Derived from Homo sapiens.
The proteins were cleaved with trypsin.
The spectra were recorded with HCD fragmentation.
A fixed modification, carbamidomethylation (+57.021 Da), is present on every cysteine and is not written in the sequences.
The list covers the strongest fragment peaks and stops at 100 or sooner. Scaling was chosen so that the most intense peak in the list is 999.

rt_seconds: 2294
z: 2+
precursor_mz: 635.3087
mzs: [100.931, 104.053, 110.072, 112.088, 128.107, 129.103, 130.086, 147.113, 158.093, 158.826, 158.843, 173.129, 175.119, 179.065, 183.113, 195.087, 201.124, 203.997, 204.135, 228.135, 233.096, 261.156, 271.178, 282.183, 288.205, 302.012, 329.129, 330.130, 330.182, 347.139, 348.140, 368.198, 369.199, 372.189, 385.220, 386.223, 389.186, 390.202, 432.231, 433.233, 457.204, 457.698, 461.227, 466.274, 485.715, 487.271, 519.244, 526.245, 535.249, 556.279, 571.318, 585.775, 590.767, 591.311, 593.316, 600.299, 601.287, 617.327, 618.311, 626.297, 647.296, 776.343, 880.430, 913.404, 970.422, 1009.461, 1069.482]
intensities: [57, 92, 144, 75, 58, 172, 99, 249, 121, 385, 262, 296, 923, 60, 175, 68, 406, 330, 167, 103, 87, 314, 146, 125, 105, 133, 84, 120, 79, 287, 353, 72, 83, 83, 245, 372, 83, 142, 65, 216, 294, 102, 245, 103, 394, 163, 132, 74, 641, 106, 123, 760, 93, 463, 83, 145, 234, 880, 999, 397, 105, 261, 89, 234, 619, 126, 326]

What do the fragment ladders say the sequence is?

Taking the precursor at m/z 635.3087 with its charge of 2+, we get a neutral mass of 1268.603 Da.

y series, C-terminal residue first, counted from water plus a proton (19.018):
y1 147.113: +128.095 = K
y2 204.135: +57.022 = G
y3 261.156: +57.021 = G
y4 390.202: +129.046 = E
y5 519.244: +129.042 = E
y6 647.296: +128.052 = Q
y7 776.343: +129.047 = E
y8 913.404: +137.061 = H
y9 970.422: +57.018 = G
y10 1069.482: +99.060 = V
Delta (MH+ - last y): 200.13 = possibly L/I + S, or T + V (order not shown)

b ions in order from the N-terminus, measured from a proton (1.007):
b2 201.124: +200.117 = possibly L/I + S, or T + V (order not shown)
b ion 880.430: +679.306 = a gap (residues unknown)
b ion 1009.461: +129.031 = E
MH+ - H2O - last b ion: 242.14 = possibly E + L/I, or K + N (order not shown)

Together the steps give [200.117 Da]VGHEQEEGGK, with each open stretch written as its mass.

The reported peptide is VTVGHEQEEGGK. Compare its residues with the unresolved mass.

200.117 = VT (calculated 200.116)
Total: 1268.600 Da calculated, 1268.603 Da from the precursor.

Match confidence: 0.99
Interpreted peaks: y1 +K = 147.113; y2 +G = 204.135; y3 +G = 261.156; y4 +E = 390.202; y5 +E = 519.244; y6 +Q = 647.296; y7 +E = 776.343; y8 +H = 913.404; y8^2 = 457.204; y9 +G = 970.422; y9^2 = 485.715; y10 +V = 1069.482; y10^2 = 535.249; y11^2 +T = 585.775; b2 +VT = 201.124; b8 = 880.430; b9 +E = 1009.461; y1-H2O = 129.103; y1-NH3 = 130.086; y4-H2O = 372.189; y10-H2O^2 = 526.245; b2-H2O = 183.113; b3-H2O = 282.183; a2 = 173.129; prec-H2O^2 = 626.297; internal-GH = 195.087; immonium H = 110.072